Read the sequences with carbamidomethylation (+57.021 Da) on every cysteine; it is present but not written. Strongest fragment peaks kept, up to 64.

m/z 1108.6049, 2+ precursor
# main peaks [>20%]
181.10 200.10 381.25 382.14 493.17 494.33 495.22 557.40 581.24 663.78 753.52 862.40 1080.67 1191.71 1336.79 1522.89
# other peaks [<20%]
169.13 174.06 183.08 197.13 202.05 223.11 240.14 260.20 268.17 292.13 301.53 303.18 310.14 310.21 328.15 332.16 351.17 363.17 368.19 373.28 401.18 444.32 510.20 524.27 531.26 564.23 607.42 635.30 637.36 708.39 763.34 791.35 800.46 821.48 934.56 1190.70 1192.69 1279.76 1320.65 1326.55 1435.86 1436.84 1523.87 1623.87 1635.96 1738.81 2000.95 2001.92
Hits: {"AQYW[Dioxidation]LSVGAQPTEPVLAILK": "90%"}
Error: +2.9 ppm
Bonds covered: 13 of 19
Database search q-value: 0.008
Protein match: Small ribosomal subunit protein bS16 (rpsP, A0ABY6ICD4)
Protein positions: 56-75
Protein's organism: Streptomyces peucetius
Peaks accounted for:
- internal PV-CO, 169.13
- b2-NH3, 183.08
- internal PV, 197.13
- b2, 200.10
- y2, 260.20
- internal QY, 292.13
- internal PTE-H2O, 310.14
- internal PVL, 310.21
- internal PTE, 328.15
- internal W[Dioxidation]L, 332.16
- b3, 363.17
- y3, 373.28
- internal PVLA, 381.25
- internal YW[Dioxidation], 382.14
- y4, 444.32
- internal PVLAI, 494.33
- internal YW[Dioxidation]L, 495.22
- internal QYW[Dioxidation], 510.20
- internal PTEPV, 524.27
- y5, 557.40
- b4, 581.24
- internal PVLAIL, 607.42
- y7, 753.52
- b6-H2O, 763.34
- y10, 1080.67
- y11-NH3, 1191.71
- y12, 1279.76
- y13, 1336.79
- y14, 1435.86
- y15, 1522.89
- y16, 1635.96

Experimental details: The sample was sourced from Streptomyces peucetius subsp. caesius. Proteolytic enzyme: trypsin. Run on Q Exactive HF, fragmented with HCD.